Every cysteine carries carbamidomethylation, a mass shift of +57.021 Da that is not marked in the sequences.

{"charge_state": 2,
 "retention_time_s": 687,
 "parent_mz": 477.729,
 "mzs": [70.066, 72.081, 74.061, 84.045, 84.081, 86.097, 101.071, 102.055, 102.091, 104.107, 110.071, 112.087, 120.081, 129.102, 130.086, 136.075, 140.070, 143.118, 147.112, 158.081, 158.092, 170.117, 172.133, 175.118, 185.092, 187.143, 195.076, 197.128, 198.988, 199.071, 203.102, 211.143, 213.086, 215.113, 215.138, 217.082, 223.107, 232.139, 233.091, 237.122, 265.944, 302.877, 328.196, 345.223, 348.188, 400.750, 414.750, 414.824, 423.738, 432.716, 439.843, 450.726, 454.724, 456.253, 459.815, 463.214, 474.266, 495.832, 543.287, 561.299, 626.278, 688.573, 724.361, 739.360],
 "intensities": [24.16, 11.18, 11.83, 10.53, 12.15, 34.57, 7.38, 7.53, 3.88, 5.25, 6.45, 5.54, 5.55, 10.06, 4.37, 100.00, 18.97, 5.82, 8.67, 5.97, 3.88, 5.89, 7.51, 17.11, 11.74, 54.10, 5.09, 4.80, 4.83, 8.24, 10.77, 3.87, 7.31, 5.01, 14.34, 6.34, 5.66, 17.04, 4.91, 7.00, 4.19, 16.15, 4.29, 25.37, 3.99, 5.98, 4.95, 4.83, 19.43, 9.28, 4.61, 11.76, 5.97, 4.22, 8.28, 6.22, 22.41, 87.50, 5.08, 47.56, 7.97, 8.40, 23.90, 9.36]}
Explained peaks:
mz,ion
175.118,y1
232.139,y2
345.223,y3
474.266,y4
561.299,y5
724.361,y6
158.092,y1-NH3
215.113,y2-NH3
328.196,y3-NH3
456.253,y4-H2O
543.287,y5-H2O
213.086,b2-H2O
102.055,a1
203.102,a2
74.061,imm(T)
84.045,imm(E-H2O)
86.097,imm(L/I)
112.087,imm(R-NH3)
136.075,imm(Y)
Possible sequences:
1. ETYSQ[+0.9840]LGR [99%]
Chemical formula: C40H63N11O16
Theoretical neutral mass: 953.4454 Da
Share of listed intensity explained: 42%
Bonds covered: 6 of 7
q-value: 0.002
Protein match: Myosin regulatory light chain 2, atrial isoform (Myl7, Q9QVP4)
Location: 59-66
Precursor neutral mass: 953.443 Da
Order not fixed by the main ion series: E1-T2

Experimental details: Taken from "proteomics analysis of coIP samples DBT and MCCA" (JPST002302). The biological source of the sample is Mus musculus. Conditions of this sample: treatment: anti-MCCA antibody pull-down. Digestion of the proteins employed trypsin. The instrument in this experiment was Q Exactive; ions were fragmented by HCD.